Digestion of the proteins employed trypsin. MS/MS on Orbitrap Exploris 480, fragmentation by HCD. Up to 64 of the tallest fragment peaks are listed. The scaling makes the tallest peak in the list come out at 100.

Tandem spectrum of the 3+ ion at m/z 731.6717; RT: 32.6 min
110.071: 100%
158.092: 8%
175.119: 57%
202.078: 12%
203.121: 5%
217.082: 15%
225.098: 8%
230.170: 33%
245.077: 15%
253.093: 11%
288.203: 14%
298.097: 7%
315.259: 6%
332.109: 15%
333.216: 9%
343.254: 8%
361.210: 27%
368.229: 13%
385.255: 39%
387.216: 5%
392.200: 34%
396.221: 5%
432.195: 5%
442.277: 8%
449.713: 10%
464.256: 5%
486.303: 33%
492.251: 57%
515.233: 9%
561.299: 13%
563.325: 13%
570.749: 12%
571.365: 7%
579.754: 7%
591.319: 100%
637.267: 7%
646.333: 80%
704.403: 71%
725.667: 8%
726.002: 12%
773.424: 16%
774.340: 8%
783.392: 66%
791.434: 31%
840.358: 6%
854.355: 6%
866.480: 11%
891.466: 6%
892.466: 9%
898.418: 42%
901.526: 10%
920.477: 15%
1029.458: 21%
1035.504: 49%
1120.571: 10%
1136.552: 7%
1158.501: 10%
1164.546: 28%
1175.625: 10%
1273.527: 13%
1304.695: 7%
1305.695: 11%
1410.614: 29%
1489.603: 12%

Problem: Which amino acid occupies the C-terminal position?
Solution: R, that is, arginine.

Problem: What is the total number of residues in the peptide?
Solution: 16 amino acid residues.

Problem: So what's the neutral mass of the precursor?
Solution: By the relation M = (m/z − 1.00728) × 3, M is 2191.993 Da.

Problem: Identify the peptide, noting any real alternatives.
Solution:
1) (+229.16)-MMVLSEDEMDHC(+57.02)TPLR: 0.99

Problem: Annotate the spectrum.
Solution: Imm-H 110.071 | y1-NH3 158.092 | y1 175.119 | internal-SE 217.082 | internal-DH-CO 225.098 | whole tag 230.170 | internal-ED 245.077 | internal-DH 253.093 | y2 288.203 | internal-HC(+57.02) 298.097 | internal-SED 332.109 | a1 333.216 | b1 361.210 | y3-NH3 368.229 | y3 385.255 | y6^2+ 392.200 | y7^2+ 449.713 | a2 464.256 | y4 486.303 | b2 492.251 | y8^2+ 515.233 | a3 563.325 | y9-H2O^2+ 570.749 | y9^2+ 579.754 | b3 591.319 | y10^2+ 637.267 | y5 646.333 | b4 704.403 | precursor-H2O^3+ 725.667 | precursor-NH3^3+ 726.002 | b5-H2O 773.424 | b11^2+ 774.340 | y6 783.392 | b5 791.434 | b12^2+ 854.355 | y7 898.418 | b6 920.477 | y8 1029.458 | b7 1035.504 | a8 1136.552 | y9 1158.501 | b8 1164.546 | y10 1273.527 | b10 1410.614 | y12 1489.603